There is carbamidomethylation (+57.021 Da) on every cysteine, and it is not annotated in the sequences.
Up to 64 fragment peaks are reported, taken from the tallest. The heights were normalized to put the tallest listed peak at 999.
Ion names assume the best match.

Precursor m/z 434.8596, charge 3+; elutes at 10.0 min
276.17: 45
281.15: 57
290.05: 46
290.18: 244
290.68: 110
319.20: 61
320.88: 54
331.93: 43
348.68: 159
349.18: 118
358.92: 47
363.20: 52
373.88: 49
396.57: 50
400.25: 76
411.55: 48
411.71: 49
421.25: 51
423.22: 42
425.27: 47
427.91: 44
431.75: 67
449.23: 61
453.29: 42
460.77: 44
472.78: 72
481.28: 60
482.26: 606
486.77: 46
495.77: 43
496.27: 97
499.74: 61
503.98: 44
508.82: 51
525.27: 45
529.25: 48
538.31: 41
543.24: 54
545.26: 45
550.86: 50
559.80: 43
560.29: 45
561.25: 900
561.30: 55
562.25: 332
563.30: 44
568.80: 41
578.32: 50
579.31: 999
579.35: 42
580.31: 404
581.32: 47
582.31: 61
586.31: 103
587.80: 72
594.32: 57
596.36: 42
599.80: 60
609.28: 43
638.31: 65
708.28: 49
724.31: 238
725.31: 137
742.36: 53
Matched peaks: 482.26 = y4 | 579.31 = y5 | 290.18 = y5^2 | 742.36 = y6 | 724.31 = b6 | 561.25 = b5 or b10^2 | 725.31 = b6 M+1
Sequences that fit:
  SSRDDYPSRGY (90%)
PTMs: none; Monoisotopic mass: 1301.5636 Da; Intensity explained: 45%; Bond coverage: 3 of 10; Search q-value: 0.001; Cleavage: one end was not made by the enzyme; Stretches of unproven order: S1-D5, S8-Y11

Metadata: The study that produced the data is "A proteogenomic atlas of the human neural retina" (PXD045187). The biological material was derived from Homo sapiens. The sample: material: neural retina; clinical group: healthy (no visual impairment). The enzyme used for digestion was chymotrypsin. The experiment used timsTOF Pro 2 as its mass spectrometer. Expect fragment mass errors of up to 0.5 m/z.